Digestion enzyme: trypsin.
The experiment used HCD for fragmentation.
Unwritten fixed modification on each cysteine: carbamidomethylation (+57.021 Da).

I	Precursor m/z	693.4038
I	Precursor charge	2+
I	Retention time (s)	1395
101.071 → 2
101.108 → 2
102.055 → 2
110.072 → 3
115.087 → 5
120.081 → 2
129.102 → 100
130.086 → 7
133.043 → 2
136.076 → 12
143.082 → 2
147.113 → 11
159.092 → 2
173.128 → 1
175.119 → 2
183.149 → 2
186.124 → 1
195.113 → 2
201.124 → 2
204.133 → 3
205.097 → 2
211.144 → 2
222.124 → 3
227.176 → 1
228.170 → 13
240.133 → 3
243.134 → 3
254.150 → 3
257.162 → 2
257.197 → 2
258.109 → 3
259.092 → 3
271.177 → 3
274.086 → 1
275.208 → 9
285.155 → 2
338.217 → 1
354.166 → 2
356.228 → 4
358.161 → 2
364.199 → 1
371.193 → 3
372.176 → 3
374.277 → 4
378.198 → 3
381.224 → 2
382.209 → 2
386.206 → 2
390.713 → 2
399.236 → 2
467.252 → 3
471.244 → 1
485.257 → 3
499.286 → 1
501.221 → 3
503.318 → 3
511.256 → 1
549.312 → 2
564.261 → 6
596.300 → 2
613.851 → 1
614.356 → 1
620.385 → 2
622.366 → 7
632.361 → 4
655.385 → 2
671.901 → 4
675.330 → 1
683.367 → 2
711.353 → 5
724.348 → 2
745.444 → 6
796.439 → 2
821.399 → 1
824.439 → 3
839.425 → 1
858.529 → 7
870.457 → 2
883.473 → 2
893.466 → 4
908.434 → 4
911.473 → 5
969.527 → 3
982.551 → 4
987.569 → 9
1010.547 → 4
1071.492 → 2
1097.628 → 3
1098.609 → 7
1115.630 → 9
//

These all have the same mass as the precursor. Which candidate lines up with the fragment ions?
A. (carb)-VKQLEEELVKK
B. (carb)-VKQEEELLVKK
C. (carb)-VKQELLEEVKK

C ((carb)-VKQELLEEVKK). Matched ions (b and y): 10 for A, 10 for B and 13 for C.

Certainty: 99%
Assignments:
m/z 101.071: imm Q
m/z 101.108: imm K
m/z 102.055: imm E
m/z 115.087: a1
m/z 129.102: y1-H2O
m/z 130.086: y1-NH3
m/z 143.082: b1
m/z 147.113: y1
m/z 254.150: b2-NH3
m/z 257.197: y2-H2O
m/z 271.177: b2
m/z 275.208: y2
m/z 354.166: internal-LEE-H2O
m/z 358.161: internal-EEV
m/z 371.193: internal-QEL
m/z 372.176: internal-LEE
m/z 374.277: y3
m/z 381.224: b3-H2O
m/z 382.209: b3-NH3
m/z 386.206: internal-KQE
m/z 399.236: b3
m/z 471.244: internal-LEEV
m/z 485.257: internal-ELLE
m/z 499.286: internal-KQEL
m/z 503.318: y4
m/z 511.256: b4-NH3
m/z 549.312: y9-H2O^2+
m/z 613.851: y10-NH3^2+
m/z 614.356: y5-H2O
m/z 622.366: y10^2+
m/z 632.361: y5
m/z 745.444: y6
m/z 858.529: y7
m/z 987.569: y8
m/z 1097.628: y9-H2O
m/z 1098.609: y9-NH3
m/z 1115.630: y9